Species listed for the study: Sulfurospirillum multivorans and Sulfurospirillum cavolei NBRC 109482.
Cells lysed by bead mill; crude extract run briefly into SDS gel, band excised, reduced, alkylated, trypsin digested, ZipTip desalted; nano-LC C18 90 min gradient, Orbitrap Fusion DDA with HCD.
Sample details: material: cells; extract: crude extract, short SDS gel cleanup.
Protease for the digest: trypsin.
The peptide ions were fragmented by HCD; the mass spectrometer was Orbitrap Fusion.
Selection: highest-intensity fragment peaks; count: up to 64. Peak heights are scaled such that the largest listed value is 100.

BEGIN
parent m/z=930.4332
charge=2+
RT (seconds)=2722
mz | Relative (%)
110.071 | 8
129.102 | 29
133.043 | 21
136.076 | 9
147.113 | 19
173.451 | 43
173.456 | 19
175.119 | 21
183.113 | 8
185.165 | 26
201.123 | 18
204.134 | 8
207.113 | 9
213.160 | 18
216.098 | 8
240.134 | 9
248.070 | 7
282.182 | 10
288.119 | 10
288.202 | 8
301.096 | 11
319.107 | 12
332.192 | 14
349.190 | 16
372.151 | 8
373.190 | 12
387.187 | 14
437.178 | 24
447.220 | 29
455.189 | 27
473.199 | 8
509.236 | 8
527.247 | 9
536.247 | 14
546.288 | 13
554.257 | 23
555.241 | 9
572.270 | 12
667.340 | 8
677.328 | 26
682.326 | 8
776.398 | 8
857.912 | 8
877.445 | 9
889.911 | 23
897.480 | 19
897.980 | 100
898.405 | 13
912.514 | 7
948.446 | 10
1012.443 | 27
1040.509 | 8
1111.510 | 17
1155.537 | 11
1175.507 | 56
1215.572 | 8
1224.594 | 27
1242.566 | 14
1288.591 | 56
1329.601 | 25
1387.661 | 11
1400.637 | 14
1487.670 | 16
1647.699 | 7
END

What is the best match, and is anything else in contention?
  EGANTVIYNTDM[Oxidation]SVMAK: 0.95

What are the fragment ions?
y1-H2O 129.102
immonium Y 136.076
y1 147.113
y2-NH3 201.123
y3 349.190
b4 372.151
b5-H2O 455.189
b5 473.199
b6-H2O 554.257
b6-NH3 555.241
b6 572.270
b7-H2O 667.340
y6 682.326
y8 898.405
y9-CH4SO 948.446
y9 1012.443
y10-CH4SO 1111.510
y10 1175.507
y11-CH4SO 1224.594
y11 1288.591
y12 1387.661

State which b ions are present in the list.
b4, b5 and b6.